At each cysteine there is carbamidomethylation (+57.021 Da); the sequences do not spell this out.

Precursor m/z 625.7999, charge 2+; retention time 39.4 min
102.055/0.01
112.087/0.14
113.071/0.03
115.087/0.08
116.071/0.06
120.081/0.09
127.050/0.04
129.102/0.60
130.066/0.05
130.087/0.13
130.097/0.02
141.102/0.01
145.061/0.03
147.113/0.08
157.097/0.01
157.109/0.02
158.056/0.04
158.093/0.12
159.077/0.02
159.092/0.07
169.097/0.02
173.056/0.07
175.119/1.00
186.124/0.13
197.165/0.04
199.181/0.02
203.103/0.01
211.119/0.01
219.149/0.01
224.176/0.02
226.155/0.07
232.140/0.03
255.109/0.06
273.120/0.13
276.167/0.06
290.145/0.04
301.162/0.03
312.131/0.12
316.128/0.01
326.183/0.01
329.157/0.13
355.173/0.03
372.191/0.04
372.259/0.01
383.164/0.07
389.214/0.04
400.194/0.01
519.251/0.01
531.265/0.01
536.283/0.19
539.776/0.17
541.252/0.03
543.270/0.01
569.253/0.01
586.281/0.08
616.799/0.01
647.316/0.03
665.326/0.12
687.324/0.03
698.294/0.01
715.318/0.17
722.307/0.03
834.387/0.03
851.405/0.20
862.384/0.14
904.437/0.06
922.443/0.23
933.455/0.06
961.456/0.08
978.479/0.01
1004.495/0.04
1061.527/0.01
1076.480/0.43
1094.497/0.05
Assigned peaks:
  175.119 y1
  290.145 y2
  389.214 y3
  536.283 y4
  665.326 y5
  851.405 y6
  922.443 y7
  539.776 y8++
  173.056 b2
  329.157 b3
  400.194 b4
  715.318 b6
  862.384 b7
  961.456 b8
  1076.480 b9
  157.109 y1-H2O
  158.093 y1-NH3
  273.120 y2-NH3
  372.191 y3-NH3
  519.251 y4-NH3
  647.316 y5-H2O
  834.387 y6-NH3
  904.437 y7-H2O
  1061.527 y8-NH3
  531.265 y8-NH3++
  312.131 b3-NH3
  383.164 b4-NH3
  569.253 b5-NH3
  698.294 b6-NH3
  145.061 a2
  301.162 a3
  687.324 a6
  933.455 a8
  616.799 prec-H2O++
  316.128 internal-WE
  543.270 internal-RAWE
  102.055 immonium E
  112.087 immonium R-NH3
  120.081 immonium F
  159.092 immonium W
Best candidate: GDRAWEFVDR (0.99)
Mods: none | Monoisotopic mass: 1249.5840 Da | Precursor mass error: +1.0 ppm | Explained intensity: 68% | Cleavages seen: 8 of 9 | Order taken from the database: G1-D2

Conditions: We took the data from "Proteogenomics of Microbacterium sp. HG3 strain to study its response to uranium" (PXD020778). The sample comes from Microbacterium sp. Digestion was done with trypsin. Run on Q Exactive HF.